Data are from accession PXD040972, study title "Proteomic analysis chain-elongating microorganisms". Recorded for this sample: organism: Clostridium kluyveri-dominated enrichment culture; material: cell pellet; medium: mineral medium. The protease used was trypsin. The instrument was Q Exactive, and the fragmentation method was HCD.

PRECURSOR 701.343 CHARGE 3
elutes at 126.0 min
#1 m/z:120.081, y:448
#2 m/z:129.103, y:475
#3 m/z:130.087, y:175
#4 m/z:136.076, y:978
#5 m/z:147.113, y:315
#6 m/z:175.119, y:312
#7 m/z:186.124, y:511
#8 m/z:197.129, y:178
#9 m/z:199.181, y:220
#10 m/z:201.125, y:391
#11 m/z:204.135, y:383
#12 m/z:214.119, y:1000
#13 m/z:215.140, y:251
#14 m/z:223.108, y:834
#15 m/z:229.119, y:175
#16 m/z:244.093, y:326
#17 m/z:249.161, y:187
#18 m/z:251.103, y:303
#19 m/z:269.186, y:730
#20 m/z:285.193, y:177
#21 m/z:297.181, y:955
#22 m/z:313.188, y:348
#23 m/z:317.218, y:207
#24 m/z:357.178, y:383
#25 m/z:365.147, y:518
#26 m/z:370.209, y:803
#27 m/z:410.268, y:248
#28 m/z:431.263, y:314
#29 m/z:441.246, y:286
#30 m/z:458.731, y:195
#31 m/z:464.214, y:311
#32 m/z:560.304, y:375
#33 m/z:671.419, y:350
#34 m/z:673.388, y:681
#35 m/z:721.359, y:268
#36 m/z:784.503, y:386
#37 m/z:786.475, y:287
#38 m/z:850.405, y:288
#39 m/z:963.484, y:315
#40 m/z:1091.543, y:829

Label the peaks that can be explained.
y1-H2O = 129.10; y1-NH3 = 130.09; imm. Y = 136.08; y1 = 147.11; y2-H2O = 186.12; y2 = 204.14; a2 = 223.11; b2 = 251.10; y3 = 317.22; int(NEI) = 357.18; b3 = 365.15; y4 = 431.26; b4 = 464.21; y5 = 560.30; y6 = 673.39; y7 = 786.48

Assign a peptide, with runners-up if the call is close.
SYNVIYSDMNEILENIGK, 99%

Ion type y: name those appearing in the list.
y1, y2, y3, y4, y5, y6 and y7.

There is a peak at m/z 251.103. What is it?
The peak at m/z 251.103 is b2: the first 2 residues (SY), charge 1+.